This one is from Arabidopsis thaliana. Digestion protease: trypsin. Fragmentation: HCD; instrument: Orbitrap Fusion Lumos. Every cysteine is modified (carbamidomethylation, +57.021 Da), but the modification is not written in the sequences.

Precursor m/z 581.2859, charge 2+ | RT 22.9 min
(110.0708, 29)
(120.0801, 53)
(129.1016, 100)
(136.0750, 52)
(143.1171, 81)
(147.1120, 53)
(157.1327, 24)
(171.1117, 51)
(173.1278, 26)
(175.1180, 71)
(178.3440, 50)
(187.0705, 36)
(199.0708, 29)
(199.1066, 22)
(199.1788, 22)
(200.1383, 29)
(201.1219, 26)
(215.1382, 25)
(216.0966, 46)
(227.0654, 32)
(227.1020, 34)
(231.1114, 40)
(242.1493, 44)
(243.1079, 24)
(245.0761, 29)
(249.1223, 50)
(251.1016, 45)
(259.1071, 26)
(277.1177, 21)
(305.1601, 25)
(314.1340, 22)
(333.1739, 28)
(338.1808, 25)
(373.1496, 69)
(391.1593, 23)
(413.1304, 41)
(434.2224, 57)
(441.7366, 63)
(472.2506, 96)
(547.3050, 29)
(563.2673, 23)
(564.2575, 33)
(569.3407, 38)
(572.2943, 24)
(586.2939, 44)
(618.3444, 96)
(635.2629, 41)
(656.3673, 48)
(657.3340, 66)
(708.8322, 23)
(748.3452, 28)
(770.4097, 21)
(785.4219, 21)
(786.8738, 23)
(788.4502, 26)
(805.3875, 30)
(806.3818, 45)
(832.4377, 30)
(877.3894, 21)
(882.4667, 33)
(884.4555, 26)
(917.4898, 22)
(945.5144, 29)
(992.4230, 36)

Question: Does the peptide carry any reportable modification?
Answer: No, none.

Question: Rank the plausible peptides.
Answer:
  EDEGIAITADK	almost certain

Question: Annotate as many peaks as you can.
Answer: 147.11 -> y1, 333.17 -> y3, 434.22 -> y4, 547.31 -> y5, 618.34 -> y6, 788.45 -> y8, 917.49 -> y9, 245.08 -> b2, 129.10 -> y1-H2O, 227.07 -> b2-H2O, 413.13 -> b4-H2O

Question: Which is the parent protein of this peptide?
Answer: Large ribosomal subunit protein P1w (RPP1A, Q8LCW9), residues 17 to 27; number of other genes with the same peptide: 4.